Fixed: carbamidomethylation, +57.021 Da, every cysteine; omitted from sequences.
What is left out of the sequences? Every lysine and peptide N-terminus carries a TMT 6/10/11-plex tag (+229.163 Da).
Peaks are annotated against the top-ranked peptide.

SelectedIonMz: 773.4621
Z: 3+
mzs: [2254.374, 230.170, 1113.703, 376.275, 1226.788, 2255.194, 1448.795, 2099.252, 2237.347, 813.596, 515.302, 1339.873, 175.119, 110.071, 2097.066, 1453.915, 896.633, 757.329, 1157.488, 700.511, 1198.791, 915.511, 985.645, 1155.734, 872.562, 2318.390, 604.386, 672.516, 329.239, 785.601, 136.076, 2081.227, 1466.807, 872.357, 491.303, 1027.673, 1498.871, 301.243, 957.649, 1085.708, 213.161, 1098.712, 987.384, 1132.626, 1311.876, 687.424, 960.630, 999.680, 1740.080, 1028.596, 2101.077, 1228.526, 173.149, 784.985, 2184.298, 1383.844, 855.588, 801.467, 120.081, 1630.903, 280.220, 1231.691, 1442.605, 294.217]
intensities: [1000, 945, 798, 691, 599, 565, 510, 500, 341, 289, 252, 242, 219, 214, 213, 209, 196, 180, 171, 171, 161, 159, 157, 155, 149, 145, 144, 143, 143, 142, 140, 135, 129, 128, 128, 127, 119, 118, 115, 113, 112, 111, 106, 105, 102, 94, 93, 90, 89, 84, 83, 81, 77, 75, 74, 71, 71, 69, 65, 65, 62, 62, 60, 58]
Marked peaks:
- tag ion, 230.170
- a1, 301.243
- b1, 329.239
- y1, 376.275
- y2, 491.303
- b3, 515.302
- y3, 604.386
- y4-CH4SO, 687.424
- y5-CH4SO, 801.467
- b4, 872.562
- y6-CH4SO, 915.511
- a5, 957.649
- b5, 985.645
- y7-CH4SO, 1028.596
- a6, 1085.708
- b6, 1113.703
- a7, 1198.791
- b7, 1226.788
- a8, 1311.876
- b8, 1339.873
- b9, 1453.915
- y11-CH4SO, 1740.080
Suggested sequence: VADKIQLINNM[Oxidation]LDK (confident, 99%)
Chemical formula: C94[13C]12H183N22[15N]3O29S; Share of listed intensity explained: 43%; Bonds covered: 11 of 13; Protein match: Phosphoglycerate kinase 1 (PGK1, P00558); Taxon: Homo sapiens; Precursor neutral mass: 2317.364 Da

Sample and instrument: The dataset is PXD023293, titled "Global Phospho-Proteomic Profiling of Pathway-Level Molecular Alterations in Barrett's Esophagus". Origin (species): Homo sapiens. Experimental condition: material: esophageal biopsy; multiplexed: Barrett's esophagus, paired adjacent normal and non-Barrett's control biopsies. The protein sample was treated with trypsin for digestion. Data acquired on Q Exactive HF-X. Peaks come from MaxQuant's processed lists, in which most multiply charged fragments are given as 1+.